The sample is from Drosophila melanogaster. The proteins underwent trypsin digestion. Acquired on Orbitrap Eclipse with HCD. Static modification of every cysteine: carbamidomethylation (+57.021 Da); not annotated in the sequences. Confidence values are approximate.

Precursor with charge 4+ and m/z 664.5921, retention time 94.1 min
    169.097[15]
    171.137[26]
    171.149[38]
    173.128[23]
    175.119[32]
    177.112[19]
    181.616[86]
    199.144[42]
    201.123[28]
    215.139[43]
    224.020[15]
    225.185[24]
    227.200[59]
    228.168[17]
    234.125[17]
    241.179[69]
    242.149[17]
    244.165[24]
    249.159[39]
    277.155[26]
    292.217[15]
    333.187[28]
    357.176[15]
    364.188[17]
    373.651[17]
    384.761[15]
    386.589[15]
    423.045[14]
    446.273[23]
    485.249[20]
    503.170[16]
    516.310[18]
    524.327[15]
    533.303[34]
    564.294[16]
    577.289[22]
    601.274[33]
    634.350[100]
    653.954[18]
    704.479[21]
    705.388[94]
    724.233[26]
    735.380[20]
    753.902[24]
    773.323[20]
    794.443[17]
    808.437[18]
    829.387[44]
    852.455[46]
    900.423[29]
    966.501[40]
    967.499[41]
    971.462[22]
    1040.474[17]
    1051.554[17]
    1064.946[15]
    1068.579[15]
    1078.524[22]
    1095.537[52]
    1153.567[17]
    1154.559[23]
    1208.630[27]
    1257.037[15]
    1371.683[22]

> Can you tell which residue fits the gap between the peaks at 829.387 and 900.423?
Gap of 71.036 observed, consistent with residue mass 71.037 for alanine (A).

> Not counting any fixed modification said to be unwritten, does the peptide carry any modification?
No, none.

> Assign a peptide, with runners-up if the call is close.
VVAGGGCVEAALSIYLENFATSLASR, 0.99

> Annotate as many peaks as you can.
a2 = 171.149, int(LS-CO) = 173.128, y1 = 175.119, b2 = 199.144, int(LS) = 201.123, int(IY-CO) = 249.159, int(IY) = 277.155, y3 = 333.187, int(LEN) = 357.176, int(SIY) = 364.188, y4 = 446.273, y5 = 533.303, b7 = 601.274, y6 = 634.350, y7 = 705.388, b9 = 829.387, y8 = 852.455, b10 = 900.423, y9 = 966.501, y9 iso1 = 967.499, b11 = 971.462, y10-NH3 = 1078.524, y10 = 1095.537, b13-H2O = 1153.567, y11 = 1208.630, y12 = 1371.683

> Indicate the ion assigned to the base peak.
m/z 634.350: y6, the last 6 residues (TSLASR), charge 1+.

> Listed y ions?
y1, y3, y4, y5, y6, y7, y8, y9, y10, y11 and y12.

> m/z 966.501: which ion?
mz=966.501; ion=y9; description=the last 9 residues (NFATSLASR), charge 1+

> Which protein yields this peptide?
T-complex protein 1 subunit alpha (CCT1, P12613), residues 411 to 436.